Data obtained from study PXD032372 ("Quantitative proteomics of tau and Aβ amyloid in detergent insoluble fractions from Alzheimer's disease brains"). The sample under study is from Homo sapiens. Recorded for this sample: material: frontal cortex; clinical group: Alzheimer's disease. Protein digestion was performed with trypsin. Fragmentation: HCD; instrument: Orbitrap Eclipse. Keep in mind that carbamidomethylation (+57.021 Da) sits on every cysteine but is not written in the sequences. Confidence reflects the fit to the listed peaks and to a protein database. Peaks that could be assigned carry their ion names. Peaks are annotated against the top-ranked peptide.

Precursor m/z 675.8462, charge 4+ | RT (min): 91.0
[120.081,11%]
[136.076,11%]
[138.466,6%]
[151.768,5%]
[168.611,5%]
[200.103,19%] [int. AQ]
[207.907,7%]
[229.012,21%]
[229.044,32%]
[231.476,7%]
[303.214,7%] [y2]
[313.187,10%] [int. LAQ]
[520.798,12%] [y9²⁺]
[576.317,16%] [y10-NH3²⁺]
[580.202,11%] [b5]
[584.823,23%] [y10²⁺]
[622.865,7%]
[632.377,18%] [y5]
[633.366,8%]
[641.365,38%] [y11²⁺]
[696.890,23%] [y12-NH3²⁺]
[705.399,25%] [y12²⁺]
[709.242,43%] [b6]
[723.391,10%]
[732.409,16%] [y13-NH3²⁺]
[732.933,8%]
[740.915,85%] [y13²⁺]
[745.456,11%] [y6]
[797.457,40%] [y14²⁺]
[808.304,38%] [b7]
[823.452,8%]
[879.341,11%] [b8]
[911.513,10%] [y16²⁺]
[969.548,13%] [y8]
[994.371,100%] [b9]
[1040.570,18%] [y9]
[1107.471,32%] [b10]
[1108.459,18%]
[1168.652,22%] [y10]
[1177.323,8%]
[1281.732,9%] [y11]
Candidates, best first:
  SN[-17.0265]HEEEVADLLAQIQASHITVERK	70%